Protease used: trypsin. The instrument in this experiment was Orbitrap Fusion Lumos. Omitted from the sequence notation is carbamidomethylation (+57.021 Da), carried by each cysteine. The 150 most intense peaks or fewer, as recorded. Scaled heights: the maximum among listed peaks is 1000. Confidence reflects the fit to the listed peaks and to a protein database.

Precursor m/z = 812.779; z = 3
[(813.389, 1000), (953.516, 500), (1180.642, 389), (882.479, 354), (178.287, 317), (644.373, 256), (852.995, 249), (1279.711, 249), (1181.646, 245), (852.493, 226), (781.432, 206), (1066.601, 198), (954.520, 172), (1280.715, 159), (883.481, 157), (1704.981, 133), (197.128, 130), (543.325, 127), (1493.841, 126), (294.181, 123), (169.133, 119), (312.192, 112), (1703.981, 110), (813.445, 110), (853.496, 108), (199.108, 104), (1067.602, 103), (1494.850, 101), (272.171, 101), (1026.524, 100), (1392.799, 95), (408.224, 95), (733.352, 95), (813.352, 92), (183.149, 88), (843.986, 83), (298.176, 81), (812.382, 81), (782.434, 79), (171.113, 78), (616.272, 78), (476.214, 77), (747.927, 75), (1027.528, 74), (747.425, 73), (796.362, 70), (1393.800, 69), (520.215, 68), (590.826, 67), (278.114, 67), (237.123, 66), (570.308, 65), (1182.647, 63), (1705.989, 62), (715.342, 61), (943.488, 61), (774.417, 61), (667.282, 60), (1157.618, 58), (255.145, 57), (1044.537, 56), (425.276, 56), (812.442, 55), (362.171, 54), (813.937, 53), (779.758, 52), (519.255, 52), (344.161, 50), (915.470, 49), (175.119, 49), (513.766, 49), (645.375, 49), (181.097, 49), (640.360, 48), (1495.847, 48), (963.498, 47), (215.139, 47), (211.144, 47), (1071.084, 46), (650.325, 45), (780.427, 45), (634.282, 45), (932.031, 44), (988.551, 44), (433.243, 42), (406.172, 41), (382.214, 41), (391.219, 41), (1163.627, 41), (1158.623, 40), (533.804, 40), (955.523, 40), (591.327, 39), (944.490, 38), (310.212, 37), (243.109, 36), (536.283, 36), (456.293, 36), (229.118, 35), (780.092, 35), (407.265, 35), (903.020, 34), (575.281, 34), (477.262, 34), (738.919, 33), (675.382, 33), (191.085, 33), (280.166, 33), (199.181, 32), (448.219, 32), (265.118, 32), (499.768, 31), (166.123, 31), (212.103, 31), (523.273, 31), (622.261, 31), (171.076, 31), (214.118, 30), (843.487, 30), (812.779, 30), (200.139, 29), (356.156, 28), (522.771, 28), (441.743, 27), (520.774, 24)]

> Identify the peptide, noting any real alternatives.
VPTYNGTPITLVNLATHTSALPR (very high)

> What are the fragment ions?
y1 +R 175.119, y2 +P 272.171, y4 +AL 456.293, y5 +S 543.325, y6 +T 644.373, y7 +H 781.432, y7++ 391.219, y8 +T 882.479, y8++ 441.743, y9 +A 953.516, y9++ 477.262, y10 +L 1066.601, y10++ 533.804, y11 +N 1180.642, y11++ 590.826, y12 +V 1279.711, y12++ 640.360, y13 +L 1392.799, y14 +T 1493.841, y14++ 747.425, y16 +PI 1703.981, y16++ 852.493, y17++ +T 903.020, y19++ +NG 988.551, y22+++ +PTY 779.758, b2 +VP 197.128, b3 +T 298.176, b5 +YN 575.281, b7 +GT 733.352, b9 +PI 943.488, b10 +T 1044.537, b11 +L 1157.618, y2-NH3 255.145, y7-H2O++ 382.214, y11-NH3 1163.627, y14-NH3++ 738.919, y16-H2O++ 843.487, y16-NH3++ 843.986, b3-H2O 280.166, b7-H2O 715.342, a2 169.133, p+++ 812.779, int. PT-CO 171.113, int. PT-H2O 181.097, int. PI-CO 183.149, int. PT 199.108, int. PI 211.144, int. VN 214.118, int. IT 215.139, int. TY-CO 237.123, int. TY 265.118, int. YN 278.114, int. TPI-H2O 294.181, int. TPI 312.192, int. PTY-H2O 344.161, int. PTY 362.171, int. PITL 425.276, int. PTYN 476.214, int. PTYNGT 634.282, y11++ isotope 591.327, y6 isotope 645.375, y14++ isotope 747.927, y22+++ isotope 780.092, y22+++ 2nd isotope 780.427, y7 isotope 782.434, y16++ isotope 852.995, y16++ 2nd isotope 853.496, y8 isotope 883.481, b9 isotope 944.490, y9 isotope 954.520, y9 2nd isotope 955.523, y10 isotope 1067.602, b11 isotope 1158.623, y11 isotope 1181.646, y11 2nd isotope 1182.647, y12 isotope 1280.715, y13 isotope 1393.800, y14 isotope 1494.850, y14 2nd isotope 1495.847, y16 isotope 1704.981, y16 2nd isotope 1705.989